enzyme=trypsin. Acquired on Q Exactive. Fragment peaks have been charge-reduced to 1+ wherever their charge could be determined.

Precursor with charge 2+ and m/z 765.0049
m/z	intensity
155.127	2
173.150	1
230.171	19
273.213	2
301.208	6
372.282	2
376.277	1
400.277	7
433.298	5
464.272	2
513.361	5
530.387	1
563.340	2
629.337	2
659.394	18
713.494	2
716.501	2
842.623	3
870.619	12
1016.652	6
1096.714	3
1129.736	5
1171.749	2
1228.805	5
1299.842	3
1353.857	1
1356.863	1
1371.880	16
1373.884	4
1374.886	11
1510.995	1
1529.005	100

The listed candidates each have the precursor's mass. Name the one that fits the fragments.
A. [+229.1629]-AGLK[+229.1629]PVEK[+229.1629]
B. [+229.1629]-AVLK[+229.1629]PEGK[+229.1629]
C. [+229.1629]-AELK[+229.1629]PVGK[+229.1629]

(B)

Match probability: 99%
Peak identities:
m/z 376.277: y1
m/z 433.298: y2
m/z 659.394: y4
m/z 1016.652: y5
m/z 1129.736: y6
m/z 1228.805: y7
m/z 301.208: b1
m/z 400.277: b2
m/z 513.361: b3
m/z 870.619: b4
m/z 1096.714: b6
m/z 273.213: a1
m/z 372.282: a2
m/z 842.623: a4
m/z 1529.005: precursor
m/z 230.171: intact tag